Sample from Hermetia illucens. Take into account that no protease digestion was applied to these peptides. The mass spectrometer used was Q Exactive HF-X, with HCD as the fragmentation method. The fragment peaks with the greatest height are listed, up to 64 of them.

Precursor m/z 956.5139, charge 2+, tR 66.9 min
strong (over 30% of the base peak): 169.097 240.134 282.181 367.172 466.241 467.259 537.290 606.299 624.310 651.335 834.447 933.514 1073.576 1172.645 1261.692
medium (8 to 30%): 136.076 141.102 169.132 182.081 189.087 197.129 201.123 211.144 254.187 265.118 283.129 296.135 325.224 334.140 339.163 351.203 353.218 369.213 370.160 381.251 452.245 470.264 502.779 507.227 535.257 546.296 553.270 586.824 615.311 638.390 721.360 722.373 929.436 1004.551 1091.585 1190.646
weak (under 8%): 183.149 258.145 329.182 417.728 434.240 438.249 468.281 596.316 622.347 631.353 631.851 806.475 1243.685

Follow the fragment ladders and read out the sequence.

Neutral mass 1911.013 Da (precursor m/z 956.5139, 2+).

With water plus a proton (19.018) as the starting point, the y ladder from the C-terminus reads:
y1 182.081: +163.063 = Y
y2 283.129: +101.048 = T
y3 370.160: +87.031 = S
y? 651.335: +281.175 = a gap that this step does not resolve
y? 722.373: +71.038 = A
Delta (MH+ - last y): 1189.65 = a gap that this step does not resolve

b ions, from the N-terminus, starting at a proton (1.007):
b? 296.135: +295.128 = a gap that this step does not resolve
b? 367.172: +71.037 = A
b? 466.241: +99.069 = V
b? 553.270: +87.029 = S
b? 624.310: +71.040 = A
b? 721.360: +97.050 = P
b? 834.447: +113.087 = L/I
b? 933.514: +99.067 = V
b? 1004.551: +71.037 = A
b? 1091.585: +87.034 = S
b? 1190.646: +99.061 = V
b? 1261.692: +71.046 = A

What the steps support is [gap 295.128]AVSAPLVASVA[gap 281.175]STY; they leave the rest open. L is written for L/I.

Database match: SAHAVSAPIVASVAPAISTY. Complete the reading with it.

295.128 Da is SAH, whose residues add up to 295.128.
281.175 Da is PAI, whose residues add up to 281.174.
Calculated mass 1911.010 Da; observed 1911.013 Da.

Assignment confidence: 0.99
Identified fragments: 136.08 -> imm. Y, 141.10 -> int. AP-CO, 169.10 -> int. AP, 182.08 -> y1, 183.15 -> int. PI-CO, 189.09 -> int. ST, 201.12 -> int. IS, 211.14 -> int. PI, 240.13 -> int. APA, 258.15 -> int. AVS, 265.12 -> y2-H2O, 282.18 -> int. API, 283.13 -> y2, 296.14 -> b3, 329.18 -> int. AVSA, 353.22 -> int. APAI, 367.17 -> b4, 369.21 -> int. SAPI, 370.16 -> y3, 381.25 -> int. APIV, 438.25 -> a5, 466.24 -> b5, 467.26 -> b10++, 468.28 -> int. PIVAS, 470.26 -> int. PAIST, 502.78 -> b11++, 535.26 -> b6-H2O, 537.29 -> b12-H2O++, 546.30 -> b12++, 553.27 -> b6, 586.82 -> b13-H2O++, 596.32 -> a7, 606.30 -> b7-H2O, 622.35 -> b14-H2O++, 624.31 -> b7, 631.35 -> b14++, 631.85 -> b14++ 13C, 651.34 -> y6, 721.36 -> b8, 722.37 -> y7, 834.45 -> b9, 933.51 -> b10, 1004.55 -> b11, 1073.58 -> b12-H2O, 1091.59 -> b12, 1172.65 -> b13-H2O, 1190.65 -> b13, 1243.69 -> b14-H2O, 1261.69 -> b14